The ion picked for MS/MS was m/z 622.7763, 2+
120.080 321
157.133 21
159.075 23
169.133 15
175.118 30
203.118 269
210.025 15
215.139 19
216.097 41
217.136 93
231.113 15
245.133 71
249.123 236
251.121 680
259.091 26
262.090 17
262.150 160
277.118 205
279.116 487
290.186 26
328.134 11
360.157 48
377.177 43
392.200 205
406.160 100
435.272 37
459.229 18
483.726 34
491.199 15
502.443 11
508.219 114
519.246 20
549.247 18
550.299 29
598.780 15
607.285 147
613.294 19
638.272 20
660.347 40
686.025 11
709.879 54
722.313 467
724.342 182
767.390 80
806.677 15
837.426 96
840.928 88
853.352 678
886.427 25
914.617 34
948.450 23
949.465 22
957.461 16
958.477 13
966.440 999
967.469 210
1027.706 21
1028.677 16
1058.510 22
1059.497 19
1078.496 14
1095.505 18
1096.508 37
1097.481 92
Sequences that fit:
1) FMLMDVMDSR - very high, 99%
Chemical formula: C52H85N13O16S3 | Calculated monoisotopic mass: 1243.5399 Da | Error: -1.5 ppm | Species: Schizosaccharomyces pombe
Ions assigned:
| m/z | ion |
|---|---|
| 120.080 | imm. F |
| 175.118 | y1 |
| 217.136 | int. ML-CO |
| 245.133 | int. ML |
| 251.121 | a2 |
| 262.150 | y2 |
| 279.116 | b2 |
| 360.157 | int. LMD |
| 377.177 | y3 |
| 392.200 | b3 |
| 459.229 | int. LMDV |
| 483.726 | y8^2+ |
| 491.199 | int. MLMD |
| 508.219 | y4 |
| 549.247 | y9^2+ |
| 607.285 | y5 |
| 638.272 | b5 |
| 722.313 | y6 |
| 853.352 | y7 |
| 966.440 | y8 |
| 1097.481 | y9 |

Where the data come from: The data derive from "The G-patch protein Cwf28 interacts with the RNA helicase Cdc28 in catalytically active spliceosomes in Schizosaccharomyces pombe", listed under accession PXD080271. Species of origin: Schizosaccharomyces pombe. Sample conditions: strain: h- cwf28-TAP::KanMX4; genotype: Cwf28 C-terminally TAP-tagged; material: tandem affinity purification eluate from cells; treatment: bait: Cwf28-TAP; medium: YE + 5S, 32 °C; extract: tandem affinity purification, tryptic digest. Digest: trypsin. Acquired on LTQ Orbitrap Elite with HCD.